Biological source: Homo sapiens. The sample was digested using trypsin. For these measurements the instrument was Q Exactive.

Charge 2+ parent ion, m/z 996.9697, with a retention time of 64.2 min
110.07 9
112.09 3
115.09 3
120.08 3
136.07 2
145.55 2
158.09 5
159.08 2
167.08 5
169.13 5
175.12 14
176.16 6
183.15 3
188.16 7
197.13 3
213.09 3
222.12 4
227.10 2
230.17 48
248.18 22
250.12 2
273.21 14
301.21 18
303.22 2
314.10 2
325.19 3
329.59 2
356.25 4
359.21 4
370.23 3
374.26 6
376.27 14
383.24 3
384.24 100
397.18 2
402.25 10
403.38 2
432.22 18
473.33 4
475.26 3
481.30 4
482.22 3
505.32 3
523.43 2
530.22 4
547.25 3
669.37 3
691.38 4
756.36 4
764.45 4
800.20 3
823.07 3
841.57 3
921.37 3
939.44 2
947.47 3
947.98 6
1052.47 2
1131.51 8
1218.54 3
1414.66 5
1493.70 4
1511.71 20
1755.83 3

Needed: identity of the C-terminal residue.
R = arginine.

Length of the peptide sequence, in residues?
Number of residues: 15.

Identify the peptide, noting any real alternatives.
[+229.1629]-AT[+79.9663]PPVSPINMEDQER
Probability: 99%

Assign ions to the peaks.
| m/z | ion |
|---|---|
| 384.24 | b2-H3PO4 |
| 230.17 | whole tag |
| 1511.71 | y13 |
| 432.22 | y3 |
| 301.21 | b1 |
| 175.12 | y1 |
| 273.21 | a1 |
| 1131.51 | y9 |
| 947.98 | prec-H3PO4++ |
| 1414.66 | y12 |
| 169.13 | PV-CO internal |
| 158.09 | y1-NH3 |
| 1493.70 | y13-H2O |
| 756.36 | y13++ |
| 481.30 | b3-H3PO4 |
| 764.45 | b6-H3PO4 |
| 530.22 | y4-NH3 |
| 921.37 | y7 |
| 325.19 | PIN internal |
| 1218.54 | y10 |
| 547.25 | y4 |
| 112.09 | imm. R-NH3 |
| 197.13 | PV internal |
| 482.22 | b2 |